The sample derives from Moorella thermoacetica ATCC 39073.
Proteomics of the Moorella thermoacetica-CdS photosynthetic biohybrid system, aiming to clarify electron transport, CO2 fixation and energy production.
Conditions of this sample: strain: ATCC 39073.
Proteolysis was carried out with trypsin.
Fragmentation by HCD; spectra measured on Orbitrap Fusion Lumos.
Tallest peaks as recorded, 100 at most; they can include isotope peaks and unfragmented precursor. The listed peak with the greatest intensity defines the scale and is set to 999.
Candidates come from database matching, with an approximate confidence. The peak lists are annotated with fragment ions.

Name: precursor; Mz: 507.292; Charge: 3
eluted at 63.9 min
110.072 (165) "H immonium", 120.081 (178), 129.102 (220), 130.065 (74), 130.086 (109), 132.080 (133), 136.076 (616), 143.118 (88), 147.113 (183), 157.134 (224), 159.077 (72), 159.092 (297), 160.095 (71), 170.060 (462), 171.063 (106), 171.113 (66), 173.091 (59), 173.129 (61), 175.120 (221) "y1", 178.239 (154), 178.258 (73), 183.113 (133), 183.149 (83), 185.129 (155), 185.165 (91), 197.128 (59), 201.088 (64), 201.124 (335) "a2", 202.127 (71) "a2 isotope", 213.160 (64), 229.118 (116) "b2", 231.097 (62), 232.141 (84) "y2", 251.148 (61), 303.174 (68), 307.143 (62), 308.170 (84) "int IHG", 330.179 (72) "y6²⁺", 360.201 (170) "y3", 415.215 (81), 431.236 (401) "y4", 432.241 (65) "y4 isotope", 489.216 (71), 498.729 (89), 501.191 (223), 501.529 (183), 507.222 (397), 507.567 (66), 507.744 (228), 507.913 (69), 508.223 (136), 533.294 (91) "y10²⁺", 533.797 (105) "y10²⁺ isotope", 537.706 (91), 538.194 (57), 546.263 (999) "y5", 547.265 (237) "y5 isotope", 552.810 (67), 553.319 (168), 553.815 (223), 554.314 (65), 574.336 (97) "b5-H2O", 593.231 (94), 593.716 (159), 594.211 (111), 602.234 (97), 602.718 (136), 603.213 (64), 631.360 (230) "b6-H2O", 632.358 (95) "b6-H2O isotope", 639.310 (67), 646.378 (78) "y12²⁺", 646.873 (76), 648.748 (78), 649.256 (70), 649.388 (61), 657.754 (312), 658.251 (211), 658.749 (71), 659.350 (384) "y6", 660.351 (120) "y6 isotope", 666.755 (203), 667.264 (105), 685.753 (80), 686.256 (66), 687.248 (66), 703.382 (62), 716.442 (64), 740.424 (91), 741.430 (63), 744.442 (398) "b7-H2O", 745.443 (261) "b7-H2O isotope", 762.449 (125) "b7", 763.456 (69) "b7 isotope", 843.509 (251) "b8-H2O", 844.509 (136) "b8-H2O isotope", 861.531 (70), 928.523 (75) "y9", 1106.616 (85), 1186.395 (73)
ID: EVLIHGLVLDAQGR
Estimated confidence: firm, 99%
Next best: none
Calculated mass: 1518.8518 Da | Matched intensity: 38% | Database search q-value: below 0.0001 | Neutral mass: 1518.854 Da | Order not shown by the fragments: E1-V2, G6-L7